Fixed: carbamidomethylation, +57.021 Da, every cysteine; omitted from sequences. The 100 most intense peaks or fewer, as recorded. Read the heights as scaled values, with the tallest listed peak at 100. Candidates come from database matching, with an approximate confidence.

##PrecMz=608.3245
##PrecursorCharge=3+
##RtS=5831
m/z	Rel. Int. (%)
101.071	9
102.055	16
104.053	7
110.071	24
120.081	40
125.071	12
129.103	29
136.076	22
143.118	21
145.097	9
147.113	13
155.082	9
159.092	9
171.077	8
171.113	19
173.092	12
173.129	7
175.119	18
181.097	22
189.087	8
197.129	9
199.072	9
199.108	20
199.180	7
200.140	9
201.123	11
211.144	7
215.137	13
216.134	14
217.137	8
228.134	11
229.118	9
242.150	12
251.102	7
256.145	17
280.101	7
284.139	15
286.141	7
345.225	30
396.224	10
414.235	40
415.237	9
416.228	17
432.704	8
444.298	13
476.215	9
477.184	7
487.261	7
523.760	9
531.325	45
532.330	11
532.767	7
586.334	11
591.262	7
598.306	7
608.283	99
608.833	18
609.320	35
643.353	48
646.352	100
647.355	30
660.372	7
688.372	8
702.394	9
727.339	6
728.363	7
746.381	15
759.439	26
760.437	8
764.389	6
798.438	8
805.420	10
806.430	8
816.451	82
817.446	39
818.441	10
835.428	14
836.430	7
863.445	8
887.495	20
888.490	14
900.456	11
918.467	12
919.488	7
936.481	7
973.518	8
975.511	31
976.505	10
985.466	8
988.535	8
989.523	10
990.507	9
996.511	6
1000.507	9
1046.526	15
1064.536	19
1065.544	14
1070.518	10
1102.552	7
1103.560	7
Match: ESPIHSLATAGLDSVGIR
Estimated confidence: 99%
Runners-up: n/a
PTMs: none
Elemental formula: C78H131N23O27
Calculated monoisotopic mass: 1821.9585 Da
Explained intensity: 44%
Backbone bonds with an ion: 10 of 17
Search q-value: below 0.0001
Peak annotations:
- a1, 102.055
- immonium H, 110.071
- internal-GL-28, 143.118
- internal-AT-28, 145.097
- internal-AT-18, 155.082
- internal-GL, 171.113
- internal-AT, 173.092
- internal-SL-28, 173.129
- y1, 175.119
- a2, 189.087
- b2-18, 199.072
- internal-SL, 201.123
- internal-PI, 211.144
- internal-LD, 229.118
- internal-AGL, 242.150
- a3, 286.141
- y3, 345.225
- y4, 444.298
- b11-18^2, 523.760
- y5, 531.325
- y5 iso1, 532.330
- b11^2, 532.767
- y6, 646.352
- y6 iso1, 647.355
- b7-18, 746.381
- y7, 759.439
- y7 iso1, 760.437
- b7, 764.389
- y8-18, 798.438
- y8, 816.451
- b8, 835.428
- b8 iso1, 836.430
- y9, 887.495
- b9-18, 918.467
- b9, 936.481
- y10, 988.535
- b11-18, 1046.526
- b11, 1064.536
- b11 iso1, 1065.544

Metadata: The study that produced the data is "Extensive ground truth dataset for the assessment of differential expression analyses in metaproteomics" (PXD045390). Protein cleavage by trypsin. Fragmentation was carried out by HCD, with Orbitrap Exploris 480 as the instrument.